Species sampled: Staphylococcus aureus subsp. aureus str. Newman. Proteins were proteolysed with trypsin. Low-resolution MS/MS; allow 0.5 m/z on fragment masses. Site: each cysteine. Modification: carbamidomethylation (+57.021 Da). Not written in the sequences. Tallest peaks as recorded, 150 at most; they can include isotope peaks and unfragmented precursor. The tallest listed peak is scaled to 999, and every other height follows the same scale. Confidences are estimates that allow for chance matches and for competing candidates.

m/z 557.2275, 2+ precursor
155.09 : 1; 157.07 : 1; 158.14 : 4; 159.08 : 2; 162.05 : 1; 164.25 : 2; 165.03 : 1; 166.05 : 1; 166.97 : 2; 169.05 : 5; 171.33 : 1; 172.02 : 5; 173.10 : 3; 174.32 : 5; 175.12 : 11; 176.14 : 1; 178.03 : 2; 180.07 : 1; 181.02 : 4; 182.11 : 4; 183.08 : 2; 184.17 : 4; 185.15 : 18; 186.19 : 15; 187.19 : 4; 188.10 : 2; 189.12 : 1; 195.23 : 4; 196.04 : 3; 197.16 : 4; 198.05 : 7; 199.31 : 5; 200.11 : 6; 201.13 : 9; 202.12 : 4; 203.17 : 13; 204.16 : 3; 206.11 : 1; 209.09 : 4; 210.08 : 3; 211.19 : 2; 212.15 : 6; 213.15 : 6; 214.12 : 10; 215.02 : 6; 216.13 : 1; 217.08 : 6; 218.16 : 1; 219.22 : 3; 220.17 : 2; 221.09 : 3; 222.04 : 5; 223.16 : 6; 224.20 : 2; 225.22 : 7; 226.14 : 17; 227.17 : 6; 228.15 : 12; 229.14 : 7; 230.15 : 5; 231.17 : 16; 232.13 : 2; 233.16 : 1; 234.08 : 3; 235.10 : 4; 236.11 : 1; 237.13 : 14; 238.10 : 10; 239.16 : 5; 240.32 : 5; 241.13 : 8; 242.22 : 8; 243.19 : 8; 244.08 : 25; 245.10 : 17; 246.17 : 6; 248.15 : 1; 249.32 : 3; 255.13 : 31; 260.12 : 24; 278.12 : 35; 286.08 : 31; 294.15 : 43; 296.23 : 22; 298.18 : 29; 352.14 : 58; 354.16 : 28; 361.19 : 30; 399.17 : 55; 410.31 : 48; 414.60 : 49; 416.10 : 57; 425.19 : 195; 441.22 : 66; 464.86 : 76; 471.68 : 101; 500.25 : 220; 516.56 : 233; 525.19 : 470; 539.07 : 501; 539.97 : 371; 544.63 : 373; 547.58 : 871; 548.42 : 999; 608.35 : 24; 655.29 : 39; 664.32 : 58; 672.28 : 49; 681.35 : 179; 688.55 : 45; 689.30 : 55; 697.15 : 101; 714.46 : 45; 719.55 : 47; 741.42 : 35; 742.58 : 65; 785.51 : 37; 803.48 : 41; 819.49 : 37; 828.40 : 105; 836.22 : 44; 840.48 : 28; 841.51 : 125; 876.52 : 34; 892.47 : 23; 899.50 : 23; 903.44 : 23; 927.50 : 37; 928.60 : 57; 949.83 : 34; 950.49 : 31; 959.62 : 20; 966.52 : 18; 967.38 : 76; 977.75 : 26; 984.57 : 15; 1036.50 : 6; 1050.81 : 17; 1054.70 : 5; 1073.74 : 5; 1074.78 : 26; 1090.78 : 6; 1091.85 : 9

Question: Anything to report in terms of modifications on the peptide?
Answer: Yes. To be listed: oxidation on M5 and oxidation on M8.

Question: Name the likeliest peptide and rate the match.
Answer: {"GGGNM(+15.99)QQM(+15.99)MK": "probable", "GGGNM(+15.99)QQMM(+15.99)K": "unlikely"}
The peaks do not settle the modification site.

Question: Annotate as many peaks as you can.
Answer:
- 260.12: y(2)-H2O
- 278.12: y(2)
- 286.08: b(4)
- 416.10: b(5)-NH3
- 425.19: y(3)
- 471.68: y(7)++
- 500.25: y(8)++
- 548.42: precursor-H2O++
- 664.32: y(5)-NH3
- 672.28: b(7)-NH3
- 681.35: y(5)
- 689.30: b(7)
- 828.40: y(6)
- 836.22: b(8)
- 967.38: b(9)